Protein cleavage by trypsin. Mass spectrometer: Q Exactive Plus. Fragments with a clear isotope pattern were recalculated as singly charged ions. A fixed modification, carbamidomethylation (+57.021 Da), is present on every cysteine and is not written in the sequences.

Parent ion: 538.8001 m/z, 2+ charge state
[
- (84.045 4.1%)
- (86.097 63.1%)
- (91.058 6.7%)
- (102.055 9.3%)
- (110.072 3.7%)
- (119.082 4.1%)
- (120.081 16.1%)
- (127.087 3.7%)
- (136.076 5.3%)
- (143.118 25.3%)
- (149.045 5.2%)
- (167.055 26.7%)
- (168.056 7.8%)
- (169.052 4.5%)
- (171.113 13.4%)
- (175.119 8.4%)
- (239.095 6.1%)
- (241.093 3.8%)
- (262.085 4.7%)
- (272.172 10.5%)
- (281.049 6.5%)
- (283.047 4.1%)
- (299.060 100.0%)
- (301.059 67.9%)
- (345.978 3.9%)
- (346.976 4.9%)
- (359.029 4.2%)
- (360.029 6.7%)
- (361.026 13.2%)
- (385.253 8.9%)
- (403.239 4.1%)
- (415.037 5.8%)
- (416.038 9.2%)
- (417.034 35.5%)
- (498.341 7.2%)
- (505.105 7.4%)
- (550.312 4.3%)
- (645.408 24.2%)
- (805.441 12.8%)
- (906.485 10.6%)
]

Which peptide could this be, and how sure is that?
GLTCFLLPR
How sure: confident

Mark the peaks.
86.097 = Imm-L/I; 120.081 = Imm-F; 143.118 = a2; 171.113 = b2; 175.119 = y1; 272.172 = y2; 385.253 = y3; 498.341 = y4; 645.408 = y5; 906.485 = y7

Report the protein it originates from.
Acyl-CoA dehydrogenase AidB (aidB_1, A0A0C7D1B6), residues 239 to 247 (shared; other genes: 7).